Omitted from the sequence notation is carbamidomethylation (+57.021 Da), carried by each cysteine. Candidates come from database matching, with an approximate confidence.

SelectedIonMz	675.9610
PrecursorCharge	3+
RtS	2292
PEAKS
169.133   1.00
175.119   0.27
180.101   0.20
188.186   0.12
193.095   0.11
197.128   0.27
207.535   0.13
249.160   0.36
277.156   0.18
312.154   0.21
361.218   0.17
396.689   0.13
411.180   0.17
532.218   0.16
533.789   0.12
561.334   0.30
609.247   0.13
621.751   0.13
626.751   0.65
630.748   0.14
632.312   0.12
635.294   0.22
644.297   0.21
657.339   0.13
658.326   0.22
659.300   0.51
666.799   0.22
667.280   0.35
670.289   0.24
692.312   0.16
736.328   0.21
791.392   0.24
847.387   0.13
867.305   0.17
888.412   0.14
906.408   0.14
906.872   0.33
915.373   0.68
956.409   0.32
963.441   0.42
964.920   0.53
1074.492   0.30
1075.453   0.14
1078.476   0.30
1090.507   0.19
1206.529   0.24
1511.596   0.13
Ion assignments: 175.119 -> y1 +R | 361.218 -> y3 +VS | 561.334 -> y5 +SL | 791.392 -> y7 +DD | 906.408 -> y8 +D | 963.441 -> y9 +G | 1078.476 -> y10 +D | 1206.529 -> y11 +Q | 736.328 -> y13^2+ +HQ | 915.373 -> y16^2+ +DEN | 964.920 -> y17^2+ +V | 197.128 -> b2 +PV | 312.154 -> b3 +D | 692.312 -> b6 +ENH | 532.218 -> b9^2+ +QQD | 888.412 -> y8-H2O | 906.872 -> y16-NH3^2+ | 956.409 -> y17-NH3^2+ | 609.247 -> b11-H2O^2+ | 169.133 -> a2 | 670.289 -> p-NH3^3+
Top hit: PVDENHQQDGDDDSLVSR
Confidence: very high
Calculated mass: 2024.8672 Da
Precursor mass error: -3.0 ppm
Bond coverage: 13 of 17

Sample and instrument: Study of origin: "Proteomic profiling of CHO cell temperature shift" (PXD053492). The biological material was derived from Cricetulus griseus. The study asks how lowering culture temperature changes the proteome of a monoclonal antibody-producing CHO-K1 cell line. Shake-flask cultures were grown at 37 °C, and after 48 h some flasks were shifted to 31 °C while the others stayed at 37 °C. Cells were sampled for label-free LC-MS/MS proteomics. Sample conditions: strain: CHO-K1 (monoclonal antibody producing); material: cells; medium: SFM-II; treatment: 37 °C (no shift). Protease for the digest: trypsin. Instrument = Orbitrap Eclipse; fragmentation = HCD.